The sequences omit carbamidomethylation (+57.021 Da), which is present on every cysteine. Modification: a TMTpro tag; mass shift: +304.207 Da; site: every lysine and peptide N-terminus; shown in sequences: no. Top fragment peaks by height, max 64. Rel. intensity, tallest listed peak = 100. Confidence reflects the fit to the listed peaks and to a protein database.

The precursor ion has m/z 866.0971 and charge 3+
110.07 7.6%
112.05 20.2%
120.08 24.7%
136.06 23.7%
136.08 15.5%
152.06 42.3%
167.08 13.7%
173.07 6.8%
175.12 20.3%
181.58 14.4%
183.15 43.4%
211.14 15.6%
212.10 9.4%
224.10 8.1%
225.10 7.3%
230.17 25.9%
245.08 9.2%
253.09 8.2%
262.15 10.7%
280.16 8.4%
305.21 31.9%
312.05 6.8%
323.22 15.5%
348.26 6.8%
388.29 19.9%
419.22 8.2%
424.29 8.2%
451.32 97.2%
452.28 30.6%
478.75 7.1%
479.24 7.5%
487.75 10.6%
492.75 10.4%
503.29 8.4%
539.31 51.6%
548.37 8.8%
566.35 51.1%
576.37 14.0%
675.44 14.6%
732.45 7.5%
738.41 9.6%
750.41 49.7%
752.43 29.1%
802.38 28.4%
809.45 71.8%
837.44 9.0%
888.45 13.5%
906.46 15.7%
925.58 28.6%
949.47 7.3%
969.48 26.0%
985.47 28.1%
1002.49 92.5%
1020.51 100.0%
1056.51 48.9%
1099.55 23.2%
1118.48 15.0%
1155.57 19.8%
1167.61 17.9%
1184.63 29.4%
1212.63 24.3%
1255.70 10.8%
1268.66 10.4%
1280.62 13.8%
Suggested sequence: FSPNSS[Phospho]NPIIVSCGWDK [0.99]
Calculated monoisotopic mass: 2595.2690 Da
Explained intensity: 51%
Bonds covered: 13 of 16
Protein: Small ribosomal subunit protein RACK1 (Rack1, P68040)
Organism: Mus musculus
Fragment ions: 451.32: y1, 566.35: y2, 752.43: y3, 809.45: y4, 969.48: y5, 1056.51: y6, 1155.57: y7, 1268.66: y8, 452.28: b1, 539.31: b2, 750.41: b4, 837.44: b5, 1118.48: b7, 906.46: b6-H3PO4, 1020.51: b7-H3PO4, 424.29: a1, 183.15: internal PI-CO, 211.14: internal PI, 212.10: internal PN, 120.08: imm. F, 305.21: intact tag

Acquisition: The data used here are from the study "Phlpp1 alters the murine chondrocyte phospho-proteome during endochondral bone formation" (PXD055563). Taxon: Mus musculus. Sample details: material: chondrocytes; extract: phosphopeptide enriched (Fe-NTA); fraction: 06. Proteins were proteolysed with trypsin. The instrument used was Orbitrap Fusion Lumos.